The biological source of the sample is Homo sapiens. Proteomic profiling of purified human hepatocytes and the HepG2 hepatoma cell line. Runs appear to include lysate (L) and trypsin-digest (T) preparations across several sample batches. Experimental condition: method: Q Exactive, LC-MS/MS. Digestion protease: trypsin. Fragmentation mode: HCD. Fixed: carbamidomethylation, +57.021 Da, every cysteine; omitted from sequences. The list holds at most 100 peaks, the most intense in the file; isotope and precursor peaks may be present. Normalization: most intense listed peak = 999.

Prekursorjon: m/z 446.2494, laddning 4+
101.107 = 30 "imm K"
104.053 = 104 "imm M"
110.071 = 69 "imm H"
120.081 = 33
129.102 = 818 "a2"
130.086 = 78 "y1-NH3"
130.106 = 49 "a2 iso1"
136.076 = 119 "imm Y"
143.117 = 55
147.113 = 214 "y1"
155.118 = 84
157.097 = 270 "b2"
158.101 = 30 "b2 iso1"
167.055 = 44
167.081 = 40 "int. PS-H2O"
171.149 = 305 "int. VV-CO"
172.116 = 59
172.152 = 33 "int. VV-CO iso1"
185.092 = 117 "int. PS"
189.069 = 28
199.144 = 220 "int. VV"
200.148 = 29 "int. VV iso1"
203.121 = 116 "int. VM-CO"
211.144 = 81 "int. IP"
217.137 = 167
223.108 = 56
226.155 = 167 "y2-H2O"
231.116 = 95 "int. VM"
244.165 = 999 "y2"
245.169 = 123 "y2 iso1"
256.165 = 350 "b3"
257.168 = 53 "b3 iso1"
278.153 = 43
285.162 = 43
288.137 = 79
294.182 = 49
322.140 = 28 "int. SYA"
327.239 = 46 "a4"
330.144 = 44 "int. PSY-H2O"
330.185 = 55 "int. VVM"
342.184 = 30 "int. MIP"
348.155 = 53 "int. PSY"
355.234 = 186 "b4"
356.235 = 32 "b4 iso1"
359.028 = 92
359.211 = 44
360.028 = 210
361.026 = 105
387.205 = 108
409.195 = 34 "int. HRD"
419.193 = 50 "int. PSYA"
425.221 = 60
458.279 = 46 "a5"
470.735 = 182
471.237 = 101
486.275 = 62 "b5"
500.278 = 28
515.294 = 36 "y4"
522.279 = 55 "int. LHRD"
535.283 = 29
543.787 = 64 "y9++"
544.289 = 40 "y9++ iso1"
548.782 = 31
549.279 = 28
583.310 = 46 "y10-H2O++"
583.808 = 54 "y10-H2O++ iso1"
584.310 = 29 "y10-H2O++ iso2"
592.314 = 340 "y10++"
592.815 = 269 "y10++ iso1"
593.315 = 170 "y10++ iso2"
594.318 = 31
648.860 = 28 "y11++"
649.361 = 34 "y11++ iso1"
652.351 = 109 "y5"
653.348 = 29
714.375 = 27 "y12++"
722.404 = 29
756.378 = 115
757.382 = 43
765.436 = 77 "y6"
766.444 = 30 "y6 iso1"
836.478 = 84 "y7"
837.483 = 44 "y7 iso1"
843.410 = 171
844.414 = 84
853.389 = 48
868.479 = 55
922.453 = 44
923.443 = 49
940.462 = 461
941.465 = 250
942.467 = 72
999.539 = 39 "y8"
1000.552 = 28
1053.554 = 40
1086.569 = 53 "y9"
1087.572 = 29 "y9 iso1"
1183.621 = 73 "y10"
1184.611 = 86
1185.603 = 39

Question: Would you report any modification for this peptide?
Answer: No modifications to list.

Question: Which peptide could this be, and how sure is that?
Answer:
1. GVVVMIPSYALHRDPK [99%]